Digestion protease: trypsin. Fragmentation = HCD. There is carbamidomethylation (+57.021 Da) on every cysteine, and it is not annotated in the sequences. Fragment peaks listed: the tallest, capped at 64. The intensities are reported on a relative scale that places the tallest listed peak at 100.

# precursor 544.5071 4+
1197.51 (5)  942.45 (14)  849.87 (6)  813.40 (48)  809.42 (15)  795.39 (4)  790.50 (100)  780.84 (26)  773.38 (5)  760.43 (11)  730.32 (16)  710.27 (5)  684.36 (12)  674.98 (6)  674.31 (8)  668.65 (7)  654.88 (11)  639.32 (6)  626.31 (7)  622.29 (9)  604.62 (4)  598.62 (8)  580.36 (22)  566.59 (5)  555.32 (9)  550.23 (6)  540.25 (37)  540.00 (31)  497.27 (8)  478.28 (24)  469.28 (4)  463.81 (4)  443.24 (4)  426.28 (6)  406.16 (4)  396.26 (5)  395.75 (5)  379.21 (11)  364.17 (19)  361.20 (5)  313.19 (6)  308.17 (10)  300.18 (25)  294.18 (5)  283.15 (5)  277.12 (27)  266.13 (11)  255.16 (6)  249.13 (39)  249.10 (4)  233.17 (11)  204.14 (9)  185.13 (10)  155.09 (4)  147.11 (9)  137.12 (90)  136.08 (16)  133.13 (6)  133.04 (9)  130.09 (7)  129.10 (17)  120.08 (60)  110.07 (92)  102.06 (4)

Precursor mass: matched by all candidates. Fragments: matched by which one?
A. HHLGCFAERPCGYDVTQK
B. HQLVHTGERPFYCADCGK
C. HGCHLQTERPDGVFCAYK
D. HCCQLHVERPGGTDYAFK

Selected: B, HQLVHTGERPFYCADCGK. Count of matched b and y ions: 1 for A, 12 for B, 1 for C and 3 for D.

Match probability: 0.99
Ion assignments: y1 at 147.11, y2 at 204.14, y3 at 364.17, y5 at 550.23, y6 at 710.27, y12^2 at 730.32, y13^2 at 780.84, b2 at 266.13, b3 at 379.21, b4 at 478.28, b5^2 at 308.17, b15^3 at 604.62, y1-18 at 129.10, y1-17 at 130.09, b2-17 at 249.10, b3-18 at 361.20, precursor-18^4 at 540.00, precursor-17^4 at 540.25, immonium E at 102.06, immonium H at 110.07, immonium F at 120.08, immonium C(cam) at 133.04, immonium Y at 136.08